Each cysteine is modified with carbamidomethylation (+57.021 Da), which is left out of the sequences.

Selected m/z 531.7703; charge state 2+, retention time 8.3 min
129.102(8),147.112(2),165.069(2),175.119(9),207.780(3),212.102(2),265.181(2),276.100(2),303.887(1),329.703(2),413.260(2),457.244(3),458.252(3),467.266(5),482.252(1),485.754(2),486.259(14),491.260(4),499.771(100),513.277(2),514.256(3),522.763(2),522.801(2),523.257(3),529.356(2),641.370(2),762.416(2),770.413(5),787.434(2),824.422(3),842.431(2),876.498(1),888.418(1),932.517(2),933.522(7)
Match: M[Oxidation]QEEVVRR
How sure: 99%
Modifications: oxidation on M1 | Molecular formula: C42H75N15O15S | Monoisotopic mass: 1061.5288 Da | Precursor mass error: -2.6 ppm | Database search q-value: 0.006 | Taxon: Homo sapiens
Fragment annotation: y1 = 175.12, b2-CH4SO = 212.10, y4++ = 265.18, b2 = 276.10, y5++ = 329.70, y3-NH3 = 413.26, y7++ = 458.25, precursor-CH4SO++ = 499.77, precursor-H2O++ = 522.76, precursor-NH3++ = 523.26, y4 = 529.36, y5-NH3 = 641.37, y6-NH3 = 770.41, y6 = 787.43, b7-CH4SO = 824.42, b7 = 888.42

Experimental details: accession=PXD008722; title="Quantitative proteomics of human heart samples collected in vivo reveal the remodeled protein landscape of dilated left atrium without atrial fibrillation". Sample: Homo sapiens. Proteins were subjected to digestion with trypsin. Run on Q Exactive, fragmented with HCD.